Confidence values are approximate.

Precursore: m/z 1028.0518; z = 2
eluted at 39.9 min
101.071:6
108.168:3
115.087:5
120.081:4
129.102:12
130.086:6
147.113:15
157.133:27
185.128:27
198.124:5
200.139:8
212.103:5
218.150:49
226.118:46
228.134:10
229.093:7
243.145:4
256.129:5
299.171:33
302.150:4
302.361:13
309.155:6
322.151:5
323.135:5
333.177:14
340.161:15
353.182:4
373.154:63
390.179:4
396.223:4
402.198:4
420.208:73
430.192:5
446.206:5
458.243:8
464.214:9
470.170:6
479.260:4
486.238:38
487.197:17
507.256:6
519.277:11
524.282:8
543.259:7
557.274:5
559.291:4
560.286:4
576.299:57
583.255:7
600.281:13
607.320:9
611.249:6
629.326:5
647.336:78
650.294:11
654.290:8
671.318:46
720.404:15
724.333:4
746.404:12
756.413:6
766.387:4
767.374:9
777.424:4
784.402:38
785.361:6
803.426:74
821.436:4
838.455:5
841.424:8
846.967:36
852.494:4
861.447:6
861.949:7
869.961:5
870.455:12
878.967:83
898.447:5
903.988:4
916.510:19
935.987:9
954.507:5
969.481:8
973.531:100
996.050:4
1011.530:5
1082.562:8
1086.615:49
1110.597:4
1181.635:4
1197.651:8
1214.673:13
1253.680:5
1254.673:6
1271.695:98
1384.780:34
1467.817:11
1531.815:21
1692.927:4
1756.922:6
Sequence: AINPQM(ox)IGQLGLGVAGVSDAK 99%
PTMs: oxidation on M6
Formula: C88H151N25O29S
Matched intensity: 87%
Backbone bonds with an ion: 19 of 20
Precursor neutral mass: 2054.089 Da
Order not shown by the fragments: A1-I2
Fragment ions:
- imm Q, 101.071
- y(1)-H2O, 129.102
- y(1)-NH3, 130.086
- y(1), 147.113
- a(2), 157.133
- b(2), 185.128
- internal PQ-CO, 198.124
- y(2)-H2O, 200.139
- internal NP, 212.103
- y(2), 218.150
- internal PQ, 226.118
- internal IN, 228.134
- b(3), 299.171
- y(3), 333.177
- internal NPQ, 340.161
- internal PQM(ox), 373.154
- b(4), 396.223
- y(4)-H2O, 402.198
- y(4), 420.208
- internal QM(ox)IG, 446.206
- internal PQM(ox)I, 486.238
- internal NPQM(ox), 487.197
- b(5)-NH3, 507.256
- y(5), 519.277
- b(5), 524.282
- internal PQM(ox)IG, 543.259
- y(6), 576.299
- b(6)-CH4SO, 607.320
- y(7)-H2O, 629.326
- y(7), 647.336
- b(6)-NH3, 654.290
- b(6), 671.318
- b(7)-CH4SO, 720.404
- y(8), 746.404
- b(7)-H2O, 766.387
- b(7)-NH3, 767.374
- b(8)-CH4SO, 777.424
- b(7), 784.402
- y(9), 803.426
- y(17)-H2O^2, 821.436
- b(8), 841.424
- y(18)-CH4SO^2, 846.967
- y(18)-H2O^2, 869.961
- y(18)-NH3^2, 870.455
- y(18)^2, 878.967
- y(19)-CH4SO^2, 903.988
- y(10), 916.510
- y(19)^2, 935.987
- b(9), 969.481
- y(11), 973.531
- precursor-CH4SO^2, 996.050
- b(10), 1082.562
- y(12), 1086.615
- y(13)-NH3, 1197.651
- y(13), 1214.673
- y(14)-H2O, 1253.680
- y(14)-NH3, 1254.673
- y(14), 1271.695
- y(15), 1384.780
- y(16)-CH4SO, 1467.817
- y(16), 1531.815
- y(18)-CH4SO, 1692.927
- y(18), 1756.922

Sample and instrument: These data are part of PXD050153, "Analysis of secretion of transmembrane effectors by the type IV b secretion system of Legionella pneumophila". Source species: Legionella pneumophila. The peptides result from digestion with trypsin. Acquisition: HCD on Q Exactive.